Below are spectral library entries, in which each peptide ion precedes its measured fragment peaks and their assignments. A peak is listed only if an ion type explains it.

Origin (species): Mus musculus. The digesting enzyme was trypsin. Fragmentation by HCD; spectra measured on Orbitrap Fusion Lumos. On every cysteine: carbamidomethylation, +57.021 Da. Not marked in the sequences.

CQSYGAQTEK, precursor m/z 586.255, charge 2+
129.102 Th / 100 "y(1)-H2O"; 130.087 Th / 9 "y(1)-NH3"; 133.043 Th / 20 "a(1)"; 147.113 Th / 51 "y(1)"; 258.147 Th / 10 "y(2)-H2O"; 272.070 Th / 15 "b(2)-NH3";
289.097 Th / 33 "b(2)"; 376.129 Th / 13 "b(3)"; 377.203 Th / 23 "y(3)"; 558.292 Th / 26 "y(5)-H2O"; 633.325 Th / 51 "y(6)"; 796.388 Th / 19 "y(7)";
883.415 Th / 86 "y(8)"
Confidence: very high, 99%

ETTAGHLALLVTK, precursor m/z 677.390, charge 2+
129.102 Th / 60 "y(1)-H2O"; 130.087 Th / 29 "y(1)-NH3"; 147.113 Th / 64 "y(1)"; 203.104 Th / 22 "a(2)"; 248.161 Th / 100 "y(2)"; 347.230 Th / 29 "y(3)";
460.317 Th / 34 "y(4)"; 511.823 Th / 27 "y(10)++"; 562.348 Th / 47 "y(11)++"; 597.264 Th / 34 "b(6)"; 644.440 Th / 30 "y(6)"; 668.396 Th / 91 "precursor-H2O++";
668.882 Th / 76 "precursor-NH3++"; 757.525 Th / 27 "y(7)"; 951.599 Th / 44 "y(9)"; 989.548 Th / 46 "b(10)-H2O"; 1007.555 Th / 42 "b(10)"; 1106.612 Th / 28 "b(11)"
Confidence: very high, 99%

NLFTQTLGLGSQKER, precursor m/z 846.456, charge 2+
120.080 Th / 15 "imm F"; 200.139 Th / 45 "a(2)"; 228.134 Th / 33 "b(2)"; 375.203 Th / 30 "b(3)"; 476.253 Th / 22 "b(4)"; 647.347 Th / 13 "y(5)";
704.370 Th / 44 "y(6)"; 705.357 Th / 14 "b(6)"; 723.895 Th / 19 "y(13)-H2O++"; 732.895 Th / 36 "y(13)++"; 837.454 Th / 35 "precursor-H2O++"; 837.940 Th / 21 "precursor-NH3++";
874.479 Th / 100 "y(8)"; 970.534 Th / 13 "b(9)-H2O"; 987.557 Th / 45 "y(9)"; 1088.611 Th / 63 "y(10)"; 1216.664 Th / 35 "y(11)"; 1317.717 Th / 75 "y(12)";
1464.780 Th / 30 "y(13)"
Confidence: very high, 99%

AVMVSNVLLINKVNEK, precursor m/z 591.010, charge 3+
129.102 Th / 31 "y(1)-H2O"; 130.087 Th / 8 "y(1)-NH3"; 143.118 Th / 100 "a(2)"; 147.112 Th / 32 "y(1)"; 171.113 Th / 49 "b(2)"; 202.082 Th / 19 "int. SN";
203.121 Th / 29 "int. VM-CO"; 231.117 Th / 16 "int. VM"; 258.144 Th / 11 "y(2)-H2O"; 276.154 Th / 14 "y(2)"; 301.153 Th / 21 "int. VSN"; 677.393 Th / 12 "y(12)-NH3++";
685.907 Th / 78 "y(12)++"; 731.410 Th / 29 "y(6)"; 735.428 Th / 70 "y(13)++"; 800.958 Th / 86 "y(14)++"; 844.493 Th / 31 "y(7)"; 957.563 Th / 40 "y(8)";
1070.648 Th / 46 "y(9)"; 1169.741 Th / 15 "y(10)"
Confidence: very high, 99%

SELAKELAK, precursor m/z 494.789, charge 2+
129.102 Th / 100 "y(1)-H2O"; 130.086 Th / 26 "y(1)-NH3"; 147.113 Th / 60 "y(1)"; 189.087 Th / 44 "a(2)"; 200.140 Th / 8 "y(2)-H2O"; 201.123 Th / 35 "y(2)-NH3";
217.082 Th / 64 "b(2)"; 218.151 Th / 12 "y(2)"; 330.167 Th / 11 "b(3)"; 331.236 Th / 5 "y(3)"; 386.752 Th / 35 "y(7)++"; 401.207 Th / 7 "b(4)";
442.264 Th / 17 "y(4)-H2O"; 451.270 Th / 5 "y(8)++"; 460.275 Th / 11 "y(4)"; 485.782 Th / 35 "precursor-H2O++"; 529.299 Th / 15 "b(5)"; 588.374 Th / 20 "y(5)";
640.336 Th / 6 "b(6)-H2O"; 658.342 Th / 8 "b(6)"; 659.412 Th / 45 "y(6)"; 772.493 Th / 50 "y(7)"
Confidence: very high, 99%